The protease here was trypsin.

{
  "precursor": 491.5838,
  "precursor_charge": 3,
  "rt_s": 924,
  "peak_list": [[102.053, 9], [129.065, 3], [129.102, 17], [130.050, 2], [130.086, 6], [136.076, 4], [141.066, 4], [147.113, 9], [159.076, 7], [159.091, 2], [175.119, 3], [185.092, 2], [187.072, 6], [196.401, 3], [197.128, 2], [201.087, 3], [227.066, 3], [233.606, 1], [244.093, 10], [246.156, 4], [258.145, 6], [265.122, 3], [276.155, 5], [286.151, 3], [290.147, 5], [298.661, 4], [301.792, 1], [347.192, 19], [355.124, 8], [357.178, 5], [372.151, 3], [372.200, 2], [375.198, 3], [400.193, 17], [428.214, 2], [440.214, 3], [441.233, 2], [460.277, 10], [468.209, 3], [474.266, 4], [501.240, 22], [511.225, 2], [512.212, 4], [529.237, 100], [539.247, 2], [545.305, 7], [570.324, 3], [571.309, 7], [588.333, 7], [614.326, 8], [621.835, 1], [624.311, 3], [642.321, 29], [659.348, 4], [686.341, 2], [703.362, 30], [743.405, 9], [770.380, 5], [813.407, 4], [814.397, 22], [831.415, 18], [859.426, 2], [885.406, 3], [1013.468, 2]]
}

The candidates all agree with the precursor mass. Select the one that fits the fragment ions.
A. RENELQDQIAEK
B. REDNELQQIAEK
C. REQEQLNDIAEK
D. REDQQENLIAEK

A (RENELQDQIAEK). Number of matched b and y ions: 15 for A, 8 for B, 6 for C and 8 for D.

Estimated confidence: 0.99
Peak labels: 129.10 -> y1-H2O, 130.09 -> y1-NH3, 147.11 -> y1, 201.09 -> internal-AE, 244.09 -> internal-EN, 258.15 -> y2-H2O, 265.12 -> b4++, 276.16 -> y2, 286.15 -> b2, 347.19 -> y3, 357.18 -> internal-NEL, 372.15 -> internal-QDQ, 372.20 -> a3, 400.19 -> b3, 428.21 -> internal-DQIA, 460.28 -> y4, 501.24 -> a4, 511.23 -> b4-H2O, 512.21 -> b4-NH3, 529.24 -> b4, 570.32 -> y5-H2O, 571.31 -> y5-NH3, 588.33 -> y5, 614.33 -> a5, 624.31 -> b5-H2O, 642.32 -> b5, 686.34 -> y6-NH3, 703.36 -> y6, 770.38 -> b6, 813.41 -> y7-H2O, 814.40 -> y7-NH3, 831.42 -> y7, 885.41 -> b7, 1013.47 -> b8